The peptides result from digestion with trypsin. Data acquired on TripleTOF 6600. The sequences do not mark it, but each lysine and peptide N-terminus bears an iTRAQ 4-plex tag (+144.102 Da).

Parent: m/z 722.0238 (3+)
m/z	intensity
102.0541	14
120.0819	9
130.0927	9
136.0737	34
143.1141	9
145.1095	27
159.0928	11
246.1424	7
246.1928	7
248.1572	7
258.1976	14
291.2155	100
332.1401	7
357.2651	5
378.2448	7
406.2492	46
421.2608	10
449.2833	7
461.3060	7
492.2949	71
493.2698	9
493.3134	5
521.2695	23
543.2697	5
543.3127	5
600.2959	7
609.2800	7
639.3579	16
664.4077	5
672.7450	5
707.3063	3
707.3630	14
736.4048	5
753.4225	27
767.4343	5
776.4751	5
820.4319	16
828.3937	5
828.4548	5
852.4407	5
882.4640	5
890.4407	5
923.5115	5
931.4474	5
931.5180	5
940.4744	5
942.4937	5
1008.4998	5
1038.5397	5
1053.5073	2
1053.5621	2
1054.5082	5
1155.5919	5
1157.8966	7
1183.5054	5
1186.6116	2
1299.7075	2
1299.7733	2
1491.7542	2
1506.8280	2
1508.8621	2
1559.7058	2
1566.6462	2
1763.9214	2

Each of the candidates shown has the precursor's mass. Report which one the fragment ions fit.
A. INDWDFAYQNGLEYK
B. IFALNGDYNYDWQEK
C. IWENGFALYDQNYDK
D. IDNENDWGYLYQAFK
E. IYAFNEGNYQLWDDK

Selected: E, IYAFNEGNYQLWDDK.

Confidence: 99%
Fragment assignments:
y1	291.2155
y2	406.2492
y3	521.2695
y4	707.3630
y5	820.4319
b1	258.1976
b2	421.2608
b3	492.2949
b4	639.3579
b5	753.4225
b6	882.4640
b8	1053.5073
y6-NH3	931.4474
y12-NH3++	828.3937
b5-NH3	736.4048
immonium E	102.0541
immonium F	120.0819
immonium Y	136.0737
immonium W	159.0928
intact tag	145.1095